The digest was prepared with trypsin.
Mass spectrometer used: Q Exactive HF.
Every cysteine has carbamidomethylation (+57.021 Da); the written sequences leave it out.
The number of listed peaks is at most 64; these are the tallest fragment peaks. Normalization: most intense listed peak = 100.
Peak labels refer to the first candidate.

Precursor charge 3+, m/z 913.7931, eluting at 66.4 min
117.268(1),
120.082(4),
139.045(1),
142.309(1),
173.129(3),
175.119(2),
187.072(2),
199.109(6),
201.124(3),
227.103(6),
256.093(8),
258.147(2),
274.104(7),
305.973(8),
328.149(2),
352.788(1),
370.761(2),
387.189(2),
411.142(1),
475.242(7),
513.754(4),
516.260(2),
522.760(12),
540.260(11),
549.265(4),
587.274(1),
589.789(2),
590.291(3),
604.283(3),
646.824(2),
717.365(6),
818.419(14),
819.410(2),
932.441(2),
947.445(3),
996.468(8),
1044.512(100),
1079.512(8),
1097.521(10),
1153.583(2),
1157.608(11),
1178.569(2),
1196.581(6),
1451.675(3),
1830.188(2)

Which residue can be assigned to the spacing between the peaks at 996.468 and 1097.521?
The residue matching the gap of 101.053 is threonine (T), residue mass 101.048.

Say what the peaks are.
1044.512 is y8, 818.419 is y6, 522.760 is y8(2+), 1157.608 is y9, 540.260 is b9-18(2+), 1097.521 is b9, 996.468 is b8, 256.093 is int GES-18, 1079.512 is b9-18, 274.104 is int GES, 475.242 is y3, 1196.581 is b10, 227.103 is int PE, 199.109 is int PE-28, 717.365 is y5, 120.082 is F immonium, 513.754 is y8-18(2+), 549.265 is b9(2+), 201.124 is int VT, 1451.675 is b13-18, 173.129 is int VT-28, 604.283 is y4, 590.291 is b10-17(2+), 947.445 is y7, 187.072 is int GE, 175.119 is y1, 387.189 is int TVGE, 589.789 is b10-18(2+), 1178.569 is b10-18, 258.147 is int TVG, 328.149 is int PET

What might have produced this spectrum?
1. FPHLQNCVTVGESLLPETLENWR | 99%

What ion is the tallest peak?
The annotation at m/z 1044.512 is y8, which stands for the last 8 residues (PETLENWR), charge 1+.

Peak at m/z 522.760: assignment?
Assignment for m/z 522.760: y8(2+), i.e. the last 8 residues (PETLENWR), charge 2+.

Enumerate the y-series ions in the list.
y1, y3, y4, y5, y6, y7, y8 and y9.